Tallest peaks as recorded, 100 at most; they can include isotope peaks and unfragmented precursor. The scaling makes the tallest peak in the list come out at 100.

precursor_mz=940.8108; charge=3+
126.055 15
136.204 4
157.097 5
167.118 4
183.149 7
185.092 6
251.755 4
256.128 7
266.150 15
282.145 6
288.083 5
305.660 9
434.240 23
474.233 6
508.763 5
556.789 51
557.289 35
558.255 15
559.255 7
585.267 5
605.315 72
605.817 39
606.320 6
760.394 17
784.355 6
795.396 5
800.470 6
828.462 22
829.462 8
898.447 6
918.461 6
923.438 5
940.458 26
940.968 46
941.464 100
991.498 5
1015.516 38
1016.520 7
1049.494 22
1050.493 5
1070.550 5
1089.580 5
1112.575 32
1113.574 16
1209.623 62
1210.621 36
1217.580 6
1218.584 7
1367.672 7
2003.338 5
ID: EPPPAYEPPAPAPSPLPPPSAPSVQSSR, probability 0.90
PTMs: none | Mass error: -0.9 ppm | Cleavages seen: 8 of 27 | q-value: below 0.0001 | Species: Mus musculus | Precursor neutral mass: 2819.411 Da | Order not fixed by the main ion series: E1-E7, P8-A10, P11-A12, P13-L16, S20-A21, P22-R28
Peak identities: PS-CO internal 157.097; PS internal 185.092; APS internal 256.128; PPA internal 266.150; PSP internal 282.145; PPAPA internal 434.240; b5-H2O 474.233; y11(2+) 556.789; y11(2+) iso1 557.289; PPAYE internal 558.255; PPAYE internal iso1 559.255; y12(2+) 605.315; y12(2+) iso1 605.817; y12(2+) iso2 606.320; y7 760.394; b7 784.355; y9 918.461; y10 1015.516; y10 iso1 1016.520; b10 1049.494; b10 iso1 1050.493; y11 1112.575; y11 iso1 1113.574; y12 1209.623; y12 iso1 1210.621; b12 1217.580; b12 iso1 1218.584

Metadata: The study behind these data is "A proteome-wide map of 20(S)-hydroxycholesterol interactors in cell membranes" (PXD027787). The specimen is from Mus musculus. Sample details: strain: NIH3T3; material: cell lysate; extract: biotinylated 20(S)-hydroxycholesterol probe pulldown. enzyme=trypsin. Which fragmentation method? HCD.